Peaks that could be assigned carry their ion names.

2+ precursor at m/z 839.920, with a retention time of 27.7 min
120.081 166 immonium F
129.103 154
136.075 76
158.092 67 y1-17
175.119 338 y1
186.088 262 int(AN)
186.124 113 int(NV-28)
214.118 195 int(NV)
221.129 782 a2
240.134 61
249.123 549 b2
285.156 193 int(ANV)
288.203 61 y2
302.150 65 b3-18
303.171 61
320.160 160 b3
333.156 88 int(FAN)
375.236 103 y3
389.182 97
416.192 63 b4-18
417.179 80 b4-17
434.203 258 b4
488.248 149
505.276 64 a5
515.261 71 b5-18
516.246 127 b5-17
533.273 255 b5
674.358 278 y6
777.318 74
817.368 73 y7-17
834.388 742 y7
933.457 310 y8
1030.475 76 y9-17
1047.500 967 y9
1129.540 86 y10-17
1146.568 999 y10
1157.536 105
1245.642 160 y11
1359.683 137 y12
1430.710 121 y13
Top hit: TFANVVNVC(cam)GNQSIR
Chance of being right: 0.99
PTMs: carbamidomethylation on C9 | Molecular formula: C70H115N23O23S | Monoisotopic mass: 1677.8257 Da | Source protein: Eosinophil cationic protein (RNASE3, P12724) | Position in protein: 74-88 | Order not fixed by the main ion series: T1-F2, G10-Q12

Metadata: Organism(s): Homo sapiens. Fragmentation: HCD.